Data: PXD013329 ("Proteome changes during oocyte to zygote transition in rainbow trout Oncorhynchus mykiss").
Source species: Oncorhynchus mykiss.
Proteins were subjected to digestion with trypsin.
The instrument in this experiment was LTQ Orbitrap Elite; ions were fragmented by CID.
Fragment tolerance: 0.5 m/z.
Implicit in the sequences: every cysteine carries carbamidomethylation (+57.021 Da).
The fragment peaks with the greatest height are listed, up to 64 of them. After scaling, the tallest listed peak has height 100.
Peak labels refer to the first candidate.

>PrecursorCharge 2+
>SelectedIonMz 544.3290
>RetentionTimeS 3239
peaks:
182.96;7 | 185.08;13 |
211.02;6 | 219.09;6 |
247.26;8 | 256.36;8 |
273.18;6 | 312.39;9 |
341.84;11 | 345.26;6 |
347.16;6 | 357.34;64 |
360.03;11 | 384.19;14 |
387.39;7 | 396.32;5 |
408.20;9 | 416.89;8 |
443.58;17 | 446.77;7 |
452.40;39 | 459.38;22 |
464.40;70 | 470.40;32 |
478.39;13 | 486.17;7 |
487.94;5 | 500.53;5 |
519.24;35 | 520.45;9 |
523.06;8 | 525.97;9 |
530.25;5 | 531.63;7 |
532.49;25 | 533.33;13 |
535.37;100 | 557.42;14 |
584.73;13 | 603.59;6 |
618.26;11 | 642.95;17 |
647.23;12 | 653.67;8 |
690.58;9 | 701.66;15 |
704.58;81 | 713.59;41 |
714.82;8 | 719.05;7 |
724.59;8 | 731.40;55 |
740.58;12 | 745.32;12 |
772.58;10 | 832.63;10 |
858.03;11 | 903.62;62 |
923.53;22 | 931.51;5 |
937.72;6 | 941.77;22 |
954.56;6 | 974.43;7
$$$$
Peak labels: 357.34 y3; 470.40 y4; 557.42 y5; 704.58 y6; 832.63 y7; 416.89 y7^2; 903.62 y8; 487.94 y9^2; 185.08 b2; 256.36 b3; 384.19 b4; 618.26 b6; 731.40 b7; 941.77 b9; 923.53 b9-H2O; 452.40 y4-H2O or y8^2; 535.37 prec-H2O^2
Call: LAAQFSIPIK, near certain
PTMs: none
Formula: C52H86N12O13
Theoretical neutral mass: 1086.6437 Da
Explained intensity: 50%
Observed mass: 1086.643 Da
Termini: one end was not made by the enzyme